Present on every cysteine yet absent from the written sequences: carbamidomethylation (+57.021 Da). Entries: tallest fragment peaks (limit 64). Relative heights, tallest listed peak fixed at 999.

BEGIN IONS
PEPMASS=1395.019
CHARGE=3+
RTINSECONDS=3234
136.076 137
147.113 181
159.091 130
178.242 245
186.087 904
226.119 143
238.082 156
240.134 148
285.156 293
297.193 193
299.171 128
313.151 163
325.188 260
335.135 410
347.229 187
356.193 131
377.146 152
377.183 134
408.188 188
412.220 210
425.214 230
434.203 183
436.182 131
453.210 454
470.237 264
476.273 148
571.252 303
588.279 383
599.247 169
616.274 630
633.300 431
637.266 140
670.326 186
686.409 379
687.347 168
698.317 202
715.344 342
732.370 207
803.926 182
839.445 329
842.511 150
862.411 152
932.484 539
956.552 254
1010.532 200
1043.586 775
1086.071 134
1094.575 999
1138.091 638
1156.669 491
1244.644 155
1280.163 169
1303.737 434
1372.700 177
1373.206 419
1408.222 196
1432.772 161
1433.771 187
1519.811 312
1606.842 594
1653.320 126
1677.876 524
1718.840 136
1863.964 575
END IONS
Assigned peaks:
136.076	Imm-Y
147.113	y1
159.091	Imm-W
186.087	b2
226.119	int(PAG)
285.156	int(NIG)
299.171	b3
313.151	int(SPAG)
325.188	int(PAGV)
335.135	int(GNY)
347.229	y3
356.193	b4
377.146	int(FND)
377.183	int(NYV)
434.203	int(GNYV)
453.210	b5-NH3
470.237	b5
476.273	y4
616.274	b6-NH3
633.300	b6
686.409	y6
715.344	b7-NH3
732.370	b7
803.926	y14^2
839.445	y15^2
842.511	y7
862.411	b8-NH3
932.484	y16^2
956.552	y8
1010.532	y18^2
1043.586	y9
1094.575	y20^2
1138.091	y21^2
1156.669	y10
1244.644	y23^2
1280.163	y24^2
1303.737	y11
1372.700	y26^2
1373.206	y26^2 iso1
1408.222	y27^2
1432.772	y12
1433.771	y12 iso1
1519.811	y13
1606.842	y14
1677.876	y15
1863.964	y16
Best hit: ANIGNYVFNDLM(+15.99)AGQANVSPAGVWASSEFLSNRPIESIK
Est. probability: 99%
Could also be: none
Mods: oxidation on M12; Monoisotopic mass: 4182.0480 Da; Bond coverage: 27 of 38; Observed mass: 4182.035 Da; Stretches of unproven order: A1-N2, F8-M12, G14-Q15, N17-V18, P20-A21, G22-V23, P34-I35, S37-I38

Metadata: The sample comes from Prevotella intermedia ATCC 25611 = DSM 20706. Experimental condition: strain: ATCC 25611; medium: brain-heart infusion and tryptic soy broth with hemin, vitamin K and cysteine; time: 24 h growth. Enzyme used for proteolysis: trypsin. Instrument used: Orbitrap Fusion Lumos.